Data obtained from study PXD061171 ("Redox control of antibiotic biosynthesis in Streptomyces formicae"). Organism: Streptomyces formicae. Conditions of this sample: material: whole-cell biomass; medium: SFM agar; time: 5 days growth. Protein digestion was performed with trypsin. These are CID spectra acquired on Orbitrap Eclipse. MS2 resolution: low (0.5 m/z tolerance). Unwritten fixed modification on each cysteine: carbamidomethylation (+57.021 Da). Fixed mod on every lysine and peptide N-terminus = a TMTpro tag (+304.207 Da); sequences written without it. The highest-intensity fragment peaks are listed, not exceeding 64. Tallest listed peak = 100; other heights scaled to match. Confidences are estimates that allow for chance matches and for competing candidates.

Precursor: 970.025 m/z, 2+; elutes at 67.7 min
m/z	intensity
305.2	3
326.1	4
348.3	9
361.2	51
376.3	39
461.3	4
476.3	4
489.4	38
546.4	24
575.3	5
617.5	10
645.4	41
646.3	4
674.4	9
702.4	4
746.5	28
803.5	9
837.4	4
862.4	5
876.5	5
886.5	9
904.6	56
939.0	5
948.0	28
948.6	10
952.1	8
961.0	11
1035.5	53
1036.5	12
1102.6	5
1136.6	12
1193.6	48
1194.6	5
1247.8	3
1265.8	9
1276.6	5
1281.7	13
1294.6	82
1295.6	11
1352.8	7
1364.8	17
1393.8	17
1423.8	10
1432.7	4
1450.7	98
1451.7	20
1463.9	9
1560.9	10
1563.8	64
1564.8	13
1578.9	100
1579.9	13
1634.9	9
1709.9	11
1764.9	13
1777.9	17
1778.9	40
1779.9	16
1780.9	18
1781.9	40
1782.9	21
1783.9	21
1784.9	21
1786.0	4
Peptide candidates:
1. AIGVTGTPTYVVDGER: 0.99
Modified residues: only the fixed ones
Molecular formula: C79[13C]7H140N20[15N]2O28
Share of listed intensity explained: 76%
Cleavages seen: 13 of 15
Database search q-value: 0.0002
Protein: Protein-disulfide isomerase (KY5_1329, A0A291Q4B7)
Protein's organism: Streptomyces formicae
Measured neutral mass: 1938.035 Da
Residues the ladder does not order: P8-T9, G14-E15
Identified fragments: b13+ at 1578.9, y14+ at 1450.7, y12+ at 1294.6, y15+ at 1563.8, b7+ at 904.6, y9+ at 1035.5, y3+ at 361.2, y11+ at 1193.6, b4+ at 645.4, b1+ at 376.3, b2+ at 489.4, b5+ at 746.5, b3+ at 546.4, y14+ iso1 at 1451.7, y13+ at 1393.8, b11+ at 1364.8, y15+ iso1 at 1564.8, b15+ at 1764.9, b13+ iso1 at 1579.9, y10+ at 1136.6, y9+ iso1 at 1036.5, precursor-H2O++ at 961.0, y12+ iso1 at 1295.6, b13-H2O+ at 1560.9, a4+ at 617.5, b6+ at 803.5, b12+ at 1463.9, b10+ at 1265.8, a1+ at 348.3, y6+ at 674.4, b7-H2O+ at 886.5, b9+ at 1102.6, y11+ iso1 at 1194.6, y5+ at 575.3, y12-H2O+ at 1276.6, a7+ at 876.5, b4+ iso1 at 646.3, y14-H2O+ at 1432.7, a2+ at 461.3, y7+ at 837.4, y4+ at 476.3, b10-H2O+ at 1247.8